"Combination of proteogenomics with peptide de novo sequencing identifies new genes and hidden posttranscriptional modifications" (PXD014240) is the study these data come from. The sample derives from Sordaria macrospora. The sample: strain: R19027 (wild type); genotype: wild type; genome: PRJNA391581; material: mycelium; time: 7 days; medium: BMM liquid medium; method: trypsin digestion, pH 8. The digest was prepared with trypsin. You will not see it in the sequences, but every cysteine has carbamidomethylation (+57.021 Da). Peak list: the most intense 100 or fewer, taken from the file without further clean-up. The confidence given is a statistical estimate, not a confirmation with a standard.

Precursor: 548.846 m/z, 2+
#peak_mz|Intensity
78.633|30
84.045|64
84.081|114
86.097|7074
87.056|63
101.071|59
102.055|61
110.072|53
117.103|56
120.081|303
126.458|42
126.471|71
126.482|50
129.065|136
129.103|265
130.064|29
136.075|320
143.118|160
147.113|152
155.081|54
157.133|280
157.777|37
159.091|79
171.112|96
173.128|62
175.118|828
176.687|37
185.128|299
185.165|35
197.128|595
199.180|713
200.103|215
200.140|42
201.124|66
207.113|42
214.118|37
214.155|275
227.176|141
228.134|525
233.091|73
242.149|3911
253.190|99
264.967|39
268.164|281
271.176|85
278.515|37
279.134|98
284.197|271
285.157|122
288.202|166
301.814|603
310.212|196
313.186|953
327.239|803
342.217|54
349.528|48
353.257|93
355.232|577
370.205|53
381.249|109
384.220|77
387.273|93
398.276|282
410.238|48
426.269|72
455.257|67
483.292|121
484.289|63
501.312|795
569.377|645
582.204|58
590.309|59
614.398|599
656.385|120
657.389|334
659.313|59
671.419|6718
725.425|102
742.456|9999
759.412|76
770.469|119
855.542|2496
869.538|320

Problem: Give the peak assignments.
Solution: 175.118 y1, 288.202 y2, 387.273 y3, 501.312 y4, 614.398 y5, 671.419 y6, 742.456 y7, 855.542 y8, 129.065 b2, 242.149 b3, 355.232 b4, 426.269 b5, 483.292 b6, 271.176 y2-NH3, 484.289 y4-NH3, 725.425 y7-NH3, 101.071 a2, 214.155 a3, 327.239 a4, 398.276 a5, 143.118 GL-CO internal, 157.133 IA-CO internal, 171.112 GL internal, 185.128 IA internal, 199.180 LI-CO internal, 200.140 LN-CO internal, 214.118 NV internal, 227.176 LI internal, 228.134 LN internal, 284.197 GLI internal, 285.157 GLN internal, 384.220 GLNV internal, 86.097 imm. L/I, 87.056 imm. N

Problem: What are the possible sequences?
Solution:
- AGLIAGLNVLR [very high]

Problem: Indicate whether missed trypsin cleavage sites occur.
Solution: Count: 0.

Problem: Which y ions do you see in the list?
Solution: y1, y2, y3, y4, y5, y6, y7 and y8.

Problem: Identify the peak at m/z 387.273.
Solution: Ion: y3. m/z: 387.273. Corresponds to the last 3 residues (VLR), charge 1+.